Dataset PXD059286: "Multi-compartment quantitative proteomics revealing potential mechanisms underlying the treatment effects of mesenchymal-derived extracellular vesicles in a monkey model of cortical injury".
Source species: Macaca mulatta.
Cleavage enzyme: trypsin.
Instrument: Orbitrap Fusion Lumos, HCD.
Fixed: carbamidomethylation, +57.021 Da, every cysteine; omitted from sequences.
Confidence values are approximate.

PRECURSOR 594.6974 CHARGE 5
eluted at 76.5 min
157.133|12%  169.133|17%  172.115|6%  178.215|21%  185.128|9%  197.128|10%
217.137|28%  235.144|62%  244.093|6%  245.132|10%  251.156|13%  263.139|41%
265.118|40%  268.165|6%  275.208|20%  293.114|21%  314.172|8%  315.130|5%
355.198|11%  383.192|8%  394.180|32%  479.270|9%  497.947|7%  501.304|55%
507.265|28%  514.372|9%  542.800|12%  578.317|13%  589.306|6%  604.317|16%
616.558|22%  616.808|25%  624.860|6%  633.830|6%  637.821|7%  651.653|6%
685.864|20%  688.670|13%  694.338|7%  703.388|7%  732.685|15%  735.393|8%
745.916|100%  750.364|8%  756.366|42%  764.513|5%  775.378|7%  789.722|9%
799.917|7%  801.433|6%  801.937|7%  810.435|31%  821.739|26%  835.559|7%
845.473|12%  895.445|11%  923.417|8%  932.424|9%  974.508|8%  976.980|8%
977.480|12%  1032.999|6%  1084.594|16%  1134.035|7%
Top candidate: YVMLPVADQYNCIKHYEGSTVPEKK (99%)
Mods: only the fixed ones
Precursor error: +1.5 ppm
Intensity explained: 56%
Bonds covered: 14 of 24
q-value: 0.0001
Precursor neutral mass: 2968.451 Da
Peak annotations: 169.133: PV-CO internal | 197.128: PV internal | 235.144: a2 | 244.093: DQ internal | 245.132: b2-H2O | 251.156: y4²⁺ | 263.139: b2 | 265.118: YE-CO internal | 268.165: PVA internal | 275.208: y2 | 293.114: YE internal | 315.130: ADQ internal | 355.198: PEK internal | 383.192: PVAD internal | 394.180: b3 | 479.270: a4 | 501.304: y4 | 507.265: b4 | 604.317: b5 | 637.821: y11²⁺ | 651.653: y16³⁺ | 694.338: y17³⁺ | 703.388: b6 | 732.685: y18³⁺ | 756.366: y19³⁺ | 821.739: y21³⁺ | 845.473: y8 | 895.445: y15²⁺ | 974.508: y9 | 976.980: y16²⁺ | 977.480: y16²⁺ 13C | 1134.035: y19²⁺